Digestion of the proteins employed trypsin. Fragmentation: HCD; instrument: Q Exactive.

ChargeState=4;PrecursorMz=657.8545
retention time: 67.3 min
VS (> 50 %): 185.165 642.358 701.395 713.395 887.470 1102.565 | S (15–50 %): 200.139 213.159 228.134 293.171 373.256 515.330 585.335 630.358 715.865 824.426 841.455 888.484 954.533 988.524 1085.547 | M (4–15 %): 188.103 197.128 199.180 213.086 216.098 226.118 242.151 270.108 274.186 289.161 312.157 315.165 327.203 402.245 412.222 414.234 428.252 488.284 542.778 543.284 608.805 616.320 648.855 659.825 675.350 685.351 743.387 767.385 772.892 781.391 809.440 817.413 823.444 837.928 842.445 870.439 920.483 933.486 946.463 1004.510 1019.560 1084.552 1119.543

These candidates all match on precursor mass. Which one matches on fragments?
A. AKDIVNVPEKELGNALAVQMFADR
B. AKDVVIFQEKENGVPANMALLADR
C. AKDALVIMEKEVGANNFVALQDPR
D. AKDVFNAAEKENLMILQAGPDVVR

D: AKDVFNAAEKENLMILQAGPDVVR. Matches (b and y ions) = 3 for A, 4 for B, 3 for C and 18 for D.

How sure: high
Annotated peaks: b2 200.139 | internal AGP 226.118 | internal GPD 270.108 | y2 274.186 | y5^2+ 293.171 | internal PDV 312.157 | b3 315.165 | y3 373.256 | y8-H2O^2+ 412.222 | b4 414.234 | y4 488.284 | b5-H2O 543.284 | y5 585.335 | y6 642.358 | b6 675.350 | y7 713.395 | b13^2+ 715.865 | b14^2+ 781.391 | b8 817.413 | y8-H2O 823.444 | y8-NH3 824.426 | b15^2+ 837.928 | y8 841.455 | y17-NH3^2+ 933.486 | b9 946.463 | y9 954.533